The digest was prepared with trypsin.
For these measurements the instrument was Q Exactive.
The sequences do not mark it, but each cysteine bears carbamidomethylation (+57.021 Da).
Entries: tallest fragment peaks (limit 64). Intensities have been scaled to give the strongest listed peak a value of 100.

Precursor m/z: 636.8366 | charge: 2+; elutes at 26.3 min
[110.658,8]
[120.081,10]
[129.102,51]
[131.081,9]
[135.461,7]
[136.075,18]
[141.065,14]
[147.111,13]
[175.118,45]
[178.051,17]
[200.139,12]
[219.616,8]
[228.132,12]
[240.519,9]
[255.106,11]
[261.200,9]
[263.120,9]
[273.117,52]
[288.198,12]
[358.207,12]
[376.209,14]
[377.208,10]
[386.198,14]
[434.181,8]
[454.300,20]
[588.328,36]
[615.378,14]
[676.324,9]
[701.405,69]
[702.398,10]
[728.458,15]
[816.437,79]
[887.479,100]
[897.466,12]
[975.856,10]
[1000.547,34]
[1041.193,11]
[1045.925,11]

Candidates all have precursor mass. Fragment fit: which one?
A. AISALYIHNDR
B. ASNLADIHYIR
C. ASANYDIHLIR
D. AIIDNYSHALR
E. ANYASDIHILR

It's B: ASNLADIHYIR.

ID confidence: 0.99
Fragment assignments:
887.479,y7
816.437,y6
701.405,y5
273.117,b3
175.118,y1
588.328,y4
1000.547,y8
136.075,immonium Y
141.065,b2-18
386.198,b4
200.139,internal NL-28
358.207,a4
228.132,internal NL
288.198,y2
255.106,b3-18
131.081,a2